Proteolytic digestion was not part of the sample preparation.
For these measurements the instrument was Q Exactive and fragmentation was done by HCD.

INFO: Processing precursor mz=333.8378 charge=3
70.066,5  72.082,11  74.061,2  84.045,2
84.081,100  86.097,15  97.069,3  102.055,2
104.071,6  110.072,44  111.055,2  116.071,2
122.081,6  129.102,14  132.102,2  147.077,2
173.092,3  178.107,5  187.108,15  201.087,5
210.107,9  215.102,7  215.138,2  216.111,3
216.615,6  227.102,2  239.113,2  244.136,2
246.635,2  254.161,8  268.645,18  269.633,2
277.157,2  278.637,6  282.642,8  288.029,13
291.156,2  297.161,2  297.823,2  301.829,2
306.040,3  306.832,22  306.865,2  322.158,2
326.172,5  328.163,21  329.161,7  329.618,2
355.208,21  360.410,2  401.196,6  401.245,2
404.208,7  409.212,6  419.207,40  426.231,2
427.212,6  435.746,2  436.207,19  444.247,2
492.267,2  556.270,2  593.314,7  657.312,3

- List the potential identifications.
    KDVTHPRM(ox) [90%]

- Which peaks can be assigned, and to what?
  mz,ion
70.066,immonium P
72.082,immonium V
74.061,immonium T
84.081,immonium K-NH3
102.055,y1-CH4SO
110.072,immonium H
178.107,y3-CH4SO²⁺
210.107,y3²⁺
227.102,b2-NH3
278.637,y4²⁺
282.642,b5-NH3²⁺
291.156,b5²⁺
297.161,y5-CH4SO²⁺
322.158,y2
326.172,b3-NH3
328.163,precursor-NH3³⁺
329.161,y5²⁺
355.208,y3-CH4SO
401.196,y3-H2O
404.208,y7-CH4SO²⁺
419.207,y3
426.231,b4-H2O
427.212,b4-NH3
436.207,y7²⁺
444.247,b4
492.267,y4-CH4SO
556.270,y4
593.314,y5-CH4SO
657.312,y5

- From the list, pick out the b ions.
  b4 and b5.

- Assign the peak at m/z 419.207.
  Ion y3 is the peak at m/z 419.207: the last 3 residues (PRM), charge 1+.